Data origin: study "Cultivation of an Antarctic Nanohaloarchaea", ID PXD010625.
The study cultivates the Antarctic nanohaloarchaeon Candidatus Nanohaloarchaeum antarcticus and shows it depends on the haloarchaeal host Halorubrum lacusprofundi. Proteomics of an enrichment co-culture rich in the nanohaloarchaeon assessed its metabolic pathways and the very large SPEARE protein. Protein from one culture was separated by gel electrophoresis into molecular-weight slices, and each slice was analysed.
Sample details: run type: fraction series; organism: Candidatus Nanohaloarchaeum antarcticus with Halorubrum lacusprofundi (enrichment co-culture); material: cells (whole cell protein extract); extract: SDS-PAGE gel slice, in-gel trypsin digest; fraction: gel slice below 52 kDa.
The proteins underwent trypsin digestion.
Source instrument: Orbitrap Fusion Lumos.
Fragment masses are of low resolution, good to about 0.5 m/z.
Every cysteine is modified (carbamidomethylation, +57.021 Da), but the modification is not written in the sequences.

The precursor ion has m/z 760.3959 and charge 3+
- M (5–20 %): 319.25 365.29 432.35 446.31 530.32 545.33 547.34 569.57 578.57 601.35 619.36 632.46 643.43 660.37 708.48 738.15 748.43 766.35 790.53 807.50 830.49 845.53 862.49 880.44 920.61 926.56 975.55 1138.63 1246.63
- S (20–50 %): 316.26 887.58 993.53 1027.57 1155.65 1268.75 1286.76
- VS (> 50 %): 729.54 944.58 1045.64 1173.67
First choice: SDLMTAFNIIQTGGTPSLISGR (high)
Modified residues: none | Monoisotopic mass: 2278.1627 Da | Precursor mass error: +1.4 ppm | Explained intensity: 78% | Bond coverage: 15 of 21 | Neutral mass: 2278.166 Da | Stretches of unproven order: S1-L3, M4-A6, S20-R22
Ion assignments:
316.26	b3
319.25	y3
365.29	y7++
432.35	y4
530.32	b5-H2O
545.33	y5
578.57	y12-H2O++
601.35	b6-H2O
619.36	b6
632.46	y6
729.54	y7
748.43	b7-H2O or y15-H2O++
766.35	b7
830.49	y8
862.49	b8-H2O
880.44	b8
887.58	y9
926.56	y10-H2O
944.58	y10
975.55	b9-H2O
993.53	b9
1027.57	y11-H2O
1045.64	y11
1173.67	y12
1268.75	y13-H2O
1286.76	y13